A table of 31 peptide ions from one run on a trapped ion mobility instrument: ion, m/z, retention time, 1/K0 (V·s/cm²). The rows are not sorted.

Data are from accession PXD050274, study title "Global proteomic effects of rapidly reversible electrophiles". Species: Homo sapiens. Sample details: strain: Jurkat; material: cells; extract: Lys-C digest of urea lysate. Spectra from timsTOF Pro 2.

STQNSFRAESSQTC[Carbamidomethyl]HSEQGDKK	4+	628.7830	13.2	0.825
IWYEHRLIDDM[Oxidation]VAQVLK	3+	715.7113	35.3	0.914
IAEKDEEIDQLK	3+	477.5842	22.3	0.801
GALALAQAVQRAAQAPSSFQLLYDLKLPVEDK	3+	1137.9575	49.8	1.253
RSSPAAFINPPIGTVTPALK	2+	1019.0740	36.1	1.159
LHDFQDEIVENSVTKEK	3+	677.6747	27.5	0.940
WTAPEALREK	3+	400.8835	25.1	0.733
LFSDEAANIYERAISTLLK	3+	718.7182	51.7	0.912
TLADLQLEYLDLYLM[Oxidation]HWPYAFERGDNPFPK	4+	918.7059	53.3	1.062
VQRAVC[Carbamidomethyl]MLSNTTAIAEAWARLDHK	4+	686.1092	40.0	0.904
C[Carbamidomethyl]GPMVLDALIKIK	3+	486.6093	41.1	0.780
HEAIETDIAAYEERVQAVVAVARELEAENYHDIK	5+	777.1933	48.5	1.001
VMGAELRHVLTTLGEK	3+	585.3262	35.3	0.861
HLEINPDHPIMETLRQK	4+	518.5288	29.8	0.803
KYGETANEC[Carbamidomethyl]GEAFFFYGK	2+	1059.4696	34.4	1.175
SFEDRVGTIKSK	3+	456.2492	19.8	0.732
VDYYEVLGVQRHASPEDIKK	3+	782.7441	28.7	0.944
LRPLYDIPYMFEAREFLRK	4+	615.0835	42.0	0.852
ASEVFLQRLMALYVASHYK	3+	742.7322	44.9	0.994
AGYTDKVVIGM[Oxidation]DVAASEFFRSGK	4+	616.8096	35.1	0.887
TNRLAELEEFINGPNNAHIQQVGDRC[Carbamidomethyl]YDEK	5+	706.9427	36.1	0.944
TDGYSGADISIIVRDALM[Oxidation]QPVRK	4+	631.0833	42.0	0.880
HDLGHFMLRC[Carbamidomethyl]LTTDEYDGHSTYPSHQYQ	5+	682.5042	31.9	0.936
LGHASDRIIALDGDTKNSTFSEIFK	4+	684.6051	35.2	0.921
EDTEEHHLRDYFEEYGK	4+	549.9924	28.9	0.825
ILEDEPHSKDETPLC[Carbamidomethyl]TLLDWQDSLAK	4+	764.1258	44.6	0.958
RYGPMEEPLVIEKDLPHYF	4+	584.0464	41.0	0.834
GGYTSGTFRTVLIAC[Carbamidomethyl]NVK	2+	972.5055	32.4	1.218
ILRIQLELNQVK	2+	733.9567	34.4	1.042
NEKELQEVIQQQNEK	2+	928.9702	24.8	1.105
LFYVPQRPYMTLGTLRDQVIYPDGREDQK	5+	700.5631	38.5	0.954